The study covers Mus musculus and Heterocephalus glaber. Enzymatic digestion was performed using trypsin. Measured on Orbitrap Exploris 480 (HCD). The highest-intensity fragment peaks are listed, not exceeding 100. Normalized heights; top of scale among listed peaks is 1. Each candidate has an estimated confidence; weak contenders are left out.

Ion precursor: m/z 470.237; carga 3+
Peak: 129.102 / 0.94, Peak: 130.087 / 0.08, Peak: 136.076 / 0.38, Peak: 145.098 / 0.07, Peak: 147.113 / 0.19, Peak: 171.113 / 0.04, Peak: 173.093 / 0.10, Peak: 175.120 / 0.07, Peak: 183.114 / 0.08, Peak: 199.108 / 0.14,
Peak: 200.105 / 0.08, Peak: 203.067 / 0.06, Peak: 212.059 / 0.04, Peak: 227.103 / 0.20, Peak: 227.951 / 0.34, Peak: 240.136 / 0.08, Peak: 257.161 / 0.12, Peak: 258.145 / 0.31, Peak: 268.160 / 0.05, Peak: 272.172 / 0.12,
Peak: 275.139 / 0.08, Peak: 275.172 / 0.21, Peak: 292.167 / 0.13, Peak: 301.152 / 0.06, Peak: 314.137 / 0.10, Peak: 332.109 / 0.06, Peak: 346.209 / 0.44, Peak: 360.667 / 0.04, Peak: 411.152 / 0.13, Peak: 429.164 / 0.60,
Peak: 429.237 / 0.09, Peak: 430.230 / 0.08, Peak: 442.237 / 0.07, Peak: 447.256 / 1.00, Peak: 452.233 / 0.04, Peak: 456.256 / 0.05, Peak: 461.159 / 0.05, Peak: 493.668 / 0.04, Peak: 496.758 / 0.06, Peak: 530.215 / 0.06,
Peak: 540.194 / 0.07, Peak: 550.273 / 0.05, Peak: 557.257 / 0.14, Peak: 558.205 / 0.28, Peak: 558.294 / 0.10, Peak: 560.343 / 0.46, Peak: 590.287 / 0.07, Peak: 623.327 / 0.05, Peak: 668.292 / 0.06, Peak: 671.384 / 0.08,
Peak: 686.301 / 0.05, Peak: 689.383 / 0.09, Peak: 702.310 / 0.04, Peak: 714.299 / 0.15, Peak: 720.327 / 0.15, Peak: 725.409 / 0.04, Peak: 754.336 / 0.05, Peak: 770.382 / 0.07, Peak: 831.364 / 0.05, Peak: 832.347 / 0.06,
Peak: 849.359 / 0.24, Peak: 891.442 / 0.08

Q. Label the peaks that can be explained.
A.
- 147.113: y1 +K
- 275.172: y2 +Q
- 346.209: y3 +A
- 447.256: y4 +T
- 560.343: y5 +L
- 689.383: y6 +E
- 891.442: y8 +SD
- 623.327: y11++ +KPE
- 292.167: b2 +YK
- 720.327: b6
- 360.667: b6++
- 849.359: b7 +E
- 129.102: y1-H2O
- 130.087: y1-NH3
- 257.161: y2-H2O
- 258.145: y2-NH3
- 430.230: y4-NH3
- 671.384: y6-H2O
- 550.273: y10-H2O++
- 275.139: b2-NH3
- 702.310: b6-H2O
- 831.364: b7-H2O
- 832.347: b7-NH3
- 145.098: int(TA-CO)
- 173.093: int(TA)
- 199.108: int(PE-CO)
- 200.105: int(AQ)
- 203.067: int(SD)
- 227.103: int(PE)
- 301.152: int(TAQ)
- 314.137: int(PES)
- 332.109: int(ESD)
- 429.164: int(PESD)
- 558.205: int(PESDE)
- 136.076: Imm-Y

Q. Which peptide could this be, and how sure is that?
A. YKPESDELTAQK
Confidence: very high
Lower-ranked matches: nothing close

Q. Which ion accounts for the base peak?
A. m/z 447.256 is labelled y4, which refers to the last 4 residues (TAQK), charge 1+.